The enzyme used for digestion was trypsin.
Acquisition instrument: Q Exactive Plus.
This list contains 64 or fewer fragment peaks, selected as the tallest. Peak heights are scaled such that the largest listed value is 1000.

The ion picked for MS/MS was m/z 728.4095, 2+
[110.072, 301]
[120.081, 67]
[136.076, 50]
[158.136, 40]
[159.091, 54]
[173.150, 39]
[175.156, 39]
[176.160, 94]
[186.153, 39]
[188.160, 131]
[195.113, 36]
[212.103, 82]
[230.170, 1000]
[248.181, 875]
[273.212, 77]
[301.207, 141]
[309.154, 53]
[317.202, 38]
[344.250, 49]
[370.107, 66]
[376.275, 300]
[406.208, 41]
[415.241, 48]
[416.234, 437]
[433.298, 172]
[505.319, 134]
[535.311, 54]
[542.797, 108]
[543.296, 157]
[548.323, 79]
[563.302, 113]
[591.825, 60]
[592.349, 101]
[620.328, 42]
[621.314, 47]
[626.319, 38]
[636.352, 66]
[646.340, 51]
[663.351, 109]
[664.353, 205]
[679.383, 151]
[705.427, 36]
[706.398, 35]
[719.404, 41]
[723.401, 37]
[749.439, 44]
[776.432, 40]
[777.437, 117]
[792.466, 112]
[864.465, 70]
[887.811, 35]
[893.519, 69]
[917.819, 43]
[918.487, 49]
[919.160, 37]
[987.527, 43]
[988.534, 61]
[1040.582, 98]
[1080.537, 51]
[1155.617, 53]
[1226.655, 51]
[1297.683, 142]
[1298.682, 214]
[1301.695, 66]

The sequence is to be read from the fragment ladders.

A neutral mass of 1454.804 Da follows from the precursor at m/z 728.4095 with charge 2+.

y ions: C-terminus first, starting mass water plus a proton (19.018):
y1 376.275: +357.257 = K(+229.16)
y2 505.319: +129.044 = E
y3 592.349: +87.030 = S
y4 679.383: +87.034 = S
y5 792.466: +113.083 = L/I
y6 893.519: +101.053 = T
y7 1040.582: +147.063 = F
y8 1155.617: +115.035 = D
Last y -> MH+ (whole peptide): 300.19 = A with the terminal +229.16

b series, reading in from the N-terminus, initial value a proton (1.007):
b1 301.207: +300.200 = A with the terminal +229.16
b2 416.234: +115.027 = D
b3 563.302: +147.068 = F
b4 664.353: +101.051 = T
b5 777.437: +113.084 = L/I
b6 864.465: +87.028 = S
b8 1080.537: +216.072 = a mass that would fit D + T, or E + S
Step from the last b ion to MH+ less water: 357.26 = K(+229.16)

So the match is [+229.1629]-ADFTLSSEK[+229.1629], and its mass works out to 1454.802 Da. Note that the steps do not separate L from I.

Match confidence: 99%
Annotated peaks:
y1 376.275
y2 505.319
y3 592.349
y4 679.383
y5 792.466
y6 893.519
y7 1040.582
y8 1155.617
b1 301.207
b2 416.234
b3 563.302
b4 664.353
b5 777.437
b6 864.465
b8 1080.537
b4-H2O 646.340
a1 273.212
a3 535.311
a4 636.352
a5 749.439
parent-H2O^2 719.404
F immonium 120.081
whole tag 230.170